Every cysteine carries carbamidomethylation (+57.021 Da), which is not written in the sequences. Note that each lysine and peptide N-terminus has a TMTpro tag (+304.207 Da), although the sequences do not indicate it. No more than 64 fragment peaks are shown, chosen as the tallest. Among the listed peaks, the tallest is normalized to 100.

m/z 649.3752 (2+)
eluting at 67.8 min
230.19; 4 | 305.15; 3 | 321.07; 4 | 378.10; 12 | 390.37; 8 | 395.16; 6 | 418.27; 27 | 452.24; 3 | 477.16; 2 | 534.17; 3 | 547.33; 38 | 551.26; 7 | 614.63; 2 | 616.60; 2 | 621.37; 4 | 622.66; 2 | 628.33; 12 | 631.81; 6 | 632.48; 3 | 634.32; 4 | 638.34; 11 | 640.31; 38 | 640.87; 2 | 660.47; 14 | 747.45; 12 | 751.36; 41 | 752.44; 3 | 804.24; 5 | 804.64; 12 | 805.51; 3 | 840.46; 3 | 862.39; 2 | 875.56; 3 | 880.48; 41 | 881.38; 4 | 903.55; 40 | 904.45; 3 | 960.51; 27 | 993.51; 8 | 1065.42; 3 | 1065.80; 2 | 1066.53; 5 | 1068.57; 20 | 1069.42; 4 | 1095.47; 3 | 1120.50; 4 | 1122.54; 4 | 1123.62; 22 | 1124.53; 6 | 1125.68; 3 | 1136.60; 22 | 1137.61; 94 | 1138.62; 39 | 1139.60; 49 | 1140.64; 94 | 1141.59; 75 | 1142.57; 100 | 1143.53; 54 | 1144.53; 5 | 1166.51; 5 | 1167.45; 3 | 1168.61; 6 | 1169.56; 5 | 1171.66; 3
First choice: LEISGVGYR, confident, 99%
PTMs: only the fixed ones
Elemental formula: C52[13C]7H97N13[15N]2O17
Monoisotopic mass: 1296.7362 Da
Bond coverage: 8 of 8
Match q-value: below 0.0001
Species: Streptomyces formicae
Observed mass: 1296.736 Da
Identified fragments: 321.07 = y2-NH3+; 378.10 = y3-NH3+; 390.37 = a1+; 395.16 = y3+; 418.27 = b1+; 477.16 = y4-NH3+; 534.17 = y5-NH3+; 547.33 = b2+; 551.26 = y5+; 621.37 = y6-NH3+; 632.48 = a3+; 638.34 = y6+; 640.31 = p-H2O++; 660.47 = b3+; 747.45 = b4+; 751.36 = y7+; 752.44 = y7+ iso1; 804.64 = b5+; 805.51 = b5+ iso1; 862.39 = y8-H2O+; 875.56 = a6+; 880.48 = y8+; 881.38 = y8+ iso1; 903.55 = b6+; 904.45 = b6+ iso1; 960.51 = b7+; 1123.62 = b8+; 1124.53 = b8+ iso1

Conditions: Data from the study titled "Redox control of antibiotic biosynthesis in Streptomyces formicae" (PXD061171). The sample was taken from Streptomyces formicae. The proteins underwent trypsin digestion. How were the spectra acquired? On Orbitrap Eclipse, using CID. Fragments were measured at unit resolution, so match them within 0.5 m/z.